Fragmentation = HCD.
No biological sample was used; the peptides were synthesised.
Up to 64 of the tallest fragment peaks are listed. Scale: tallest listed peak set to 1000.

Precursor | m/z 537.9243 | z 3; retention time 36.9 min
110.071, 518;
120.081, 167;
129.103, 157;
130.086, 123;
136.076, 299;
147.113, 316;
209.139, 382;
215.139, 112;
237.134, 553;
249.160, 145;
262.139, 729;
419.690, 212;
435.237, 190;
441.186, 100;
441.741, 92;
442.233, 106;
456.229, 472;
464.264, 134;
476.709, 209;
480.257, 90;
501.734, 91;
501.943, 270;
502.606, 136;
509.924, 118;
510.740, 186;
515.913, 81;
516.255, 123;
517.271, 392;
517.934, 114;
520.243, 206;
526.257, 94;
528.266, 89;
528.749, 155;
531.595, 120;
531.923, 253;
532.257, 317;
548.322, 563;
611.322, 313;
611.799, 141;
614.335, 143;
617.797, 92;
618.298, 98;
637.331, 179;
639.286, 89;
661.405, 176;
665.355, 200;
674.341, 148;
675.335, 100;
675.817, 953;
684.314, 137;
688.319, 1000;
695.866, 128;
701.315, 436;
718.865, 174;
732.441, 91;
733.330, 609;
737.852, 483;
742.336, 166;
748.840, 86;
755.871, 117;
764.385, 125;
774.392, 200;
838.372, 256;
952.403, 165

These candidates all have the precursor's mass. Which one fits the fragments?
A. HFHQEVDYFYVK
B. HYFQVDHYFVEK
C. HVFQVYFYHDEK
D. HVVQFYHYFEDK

Candidate D. b and y ion matches: 3 for A, 4 for B, 9 for C and 13 for D.

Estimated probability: 99%
Identified fragments: 110.071 (imm(H)); 120.081 (imm(F)); 129.103 (y1-18); 130.086 (y1-17); 136.076 (imm(Y)); 147.113 (y1); 209.139 (a2); 237.134 (b2); 262.139 (y2); 419.690 (y6^2); 456.229 (b7^2); 464.264 (b4); 520.243 (y4-18); 531.923 (p-18^3); 532.257 (p-18^3+i); 675.817 (b10^2); 688.319 (y10^2); 701.315 (y5); 733.330 (b11^2); 737.852 (y11^2); 774.392 (b6); 838.372 (y6)